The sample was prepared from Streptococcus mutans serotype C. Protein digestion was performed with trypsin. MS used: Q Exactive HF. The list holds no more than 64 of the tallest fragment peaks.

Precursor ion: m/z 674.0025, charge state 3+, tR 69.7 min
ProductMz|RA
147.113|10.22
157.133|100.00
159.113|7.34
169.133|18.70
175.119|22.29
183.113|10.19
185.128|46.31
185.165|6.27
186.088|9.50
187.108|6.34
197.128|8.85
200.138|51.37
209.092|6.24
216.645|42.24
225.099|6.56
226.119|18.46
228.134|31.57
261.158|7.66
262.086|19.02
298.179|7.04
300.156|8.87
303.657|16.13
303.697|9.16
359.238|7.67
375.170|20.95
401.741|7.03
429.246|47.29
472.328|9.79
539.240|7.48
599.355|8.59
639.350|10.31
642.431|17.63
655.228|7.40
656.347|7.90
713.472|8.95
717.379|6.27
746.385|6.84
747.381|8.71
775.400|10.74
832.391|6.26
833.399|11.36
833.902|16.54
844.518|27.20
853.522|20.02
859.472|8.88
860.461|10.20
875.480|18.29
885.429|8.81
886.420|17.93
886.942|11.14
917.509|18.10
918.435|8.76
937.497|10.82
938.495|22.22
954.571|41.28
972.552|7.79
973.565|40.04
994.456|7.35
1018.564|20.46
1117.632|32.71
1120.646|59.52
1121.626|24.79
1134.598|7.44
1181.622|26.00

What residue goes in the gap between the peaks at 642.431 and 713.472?
The spacing comes out at 71.041. That corresponds to alanine (A), residue mass 71.037.

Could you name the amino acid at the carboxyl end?
Arginine, symbol R.

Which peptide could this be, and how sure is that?
1) AIDADESHYTGM[Oxidation]AGLLALR - 0.90

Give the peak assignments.
157.133	a2+
185.128	b2+
954.571	y10-CH4SO+
1117.632	y11-CH4SO+
1181.622	y11+
175.119	y1+
1018.564	y10+
853.522	y9-CH4SO+
917.509	y9+
642.431	y6+
472.328	y4+
713.472	y7+
300.156	b3+
918.435	y17++
359.238	y3+

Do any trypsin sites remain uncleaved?
None.

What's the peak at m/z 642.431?
m/z 642.431 is due to y6+, that is, the last 6 residues (GLLALR), charge 1+.